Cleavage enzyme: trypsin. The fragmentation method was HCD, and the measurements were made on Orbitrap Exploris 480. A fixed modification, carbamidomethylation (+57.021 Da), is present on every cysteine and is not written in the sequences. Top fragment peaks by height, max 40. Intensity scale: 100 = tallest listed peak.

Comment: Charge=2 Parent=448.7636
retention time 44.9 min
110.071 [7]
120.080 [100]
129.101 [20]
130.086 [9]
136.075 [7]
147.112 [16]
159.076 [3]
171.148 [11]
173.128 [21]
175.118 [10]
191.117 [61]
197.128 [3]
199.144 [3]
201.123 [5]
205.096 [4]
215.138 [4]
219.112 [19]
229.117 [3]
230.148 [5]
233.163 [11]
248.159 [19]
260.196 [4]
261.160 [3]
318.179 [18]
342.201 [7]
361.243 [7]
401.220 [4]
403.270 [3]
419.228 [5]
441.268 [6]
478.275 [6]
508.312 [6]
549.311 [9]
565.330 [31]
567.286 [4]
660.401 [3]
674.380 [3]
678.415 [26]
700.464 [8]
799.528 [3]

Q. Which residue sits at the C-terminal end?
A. Lysine, written K.

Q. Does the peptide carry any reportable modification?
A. No, nothing to report.

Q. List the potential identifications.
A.
* AFIGFLTK 0.99

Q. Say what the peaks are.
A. 120.080 = immonium F; 191.117 = a2; 565.330 = y5; 678.415 = y6; 129.101 = y1-H2O; 248.159 = y2; 219.112 = b2; 318.179 = internal FIG; 147.112 = y1; 233.163 = internal FI-CO; 130.086 = y1-NH3; 361.243 = y3; 508.312 = y4; 419.228 = internal GFLT; 230.148 = y2-H2O; 205.096 = internal GF; 215.138 = internal LT; 261.160 = internal FI; 660.401 = y6-H2O; 197.128 = internal LT-H2O

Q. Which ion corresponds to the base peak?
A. The peak at m/z 120.080 is immonium F: the immonium ion of phenylalanine.

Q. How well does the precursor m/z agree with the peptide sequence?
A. Using the theoretical m/z of 448.7656, one obtains an error of -4.6 ppm.

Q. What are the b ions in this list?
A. b2.